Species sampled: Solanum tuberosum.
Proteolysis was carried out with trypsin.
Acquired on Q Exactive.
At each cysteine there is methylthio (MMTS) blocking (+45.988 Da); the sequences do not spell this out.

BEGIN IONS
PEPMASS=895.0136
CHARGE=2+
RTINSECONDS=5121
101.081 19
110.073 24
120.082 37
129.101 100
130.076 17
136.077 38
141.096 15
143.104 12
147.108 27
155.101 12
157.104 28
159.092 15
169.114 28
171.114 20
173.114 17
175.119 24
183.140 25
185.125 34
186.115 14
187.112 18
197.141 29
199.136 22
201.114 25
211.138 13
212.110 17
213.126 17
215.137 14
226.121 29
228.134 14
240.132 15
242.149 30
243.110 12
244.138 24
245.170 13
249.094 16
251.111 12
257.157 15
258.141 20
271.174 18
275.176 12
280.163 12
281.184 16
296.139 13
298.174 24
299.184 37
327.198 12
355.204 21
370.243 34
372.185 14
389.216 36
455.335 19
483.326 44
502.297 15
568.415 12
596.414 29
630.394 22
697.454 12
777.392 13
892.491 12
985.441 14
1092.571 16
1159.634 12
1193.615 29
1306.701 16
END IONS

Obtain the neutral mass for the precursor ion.
M = (m/z − 1.00728) × 2 = 1788.013 Da.

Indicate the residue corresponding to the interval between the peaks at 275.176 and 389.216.
Here the gap is 114.040, a match for asparagine (N) with its residue mass of 114.043.

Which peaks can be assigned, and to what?
275.176,y2 +QK
389.216,y3 +N
502.297,y4 +I
630.394,y5 +K
892.491,y7 +FD
1092.571,y9 +AE
1193.615,y10 +T
1306.701,y11 +L
370.243,b4
483.326,b5 +L
596.414,b6 +L
697.454,b7 +T
1159.634,b11
129.101,y1-18
258.141,y2-17
372.185,y3-17
455.335,a5
568.415,a6
242.149,internal GIA
120.082,imm F

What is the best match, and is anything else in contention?
KGIALLTAEFDKINQK
Confidence: near certain, 99%
Other possibilities: none found

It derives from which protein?
ATP synthase 24 kDa subunit, mitochondrial (KY290_023757, A0ABQ7V820), residues 166 to 181 (not unique: other genes encoding it, 1).

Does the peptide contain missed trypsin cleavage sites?
Number missed: 2, directly after K1 and K12.

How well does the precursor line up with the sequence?
The error is -1.1 ppm relative to the theoretical m/z of 895.0145.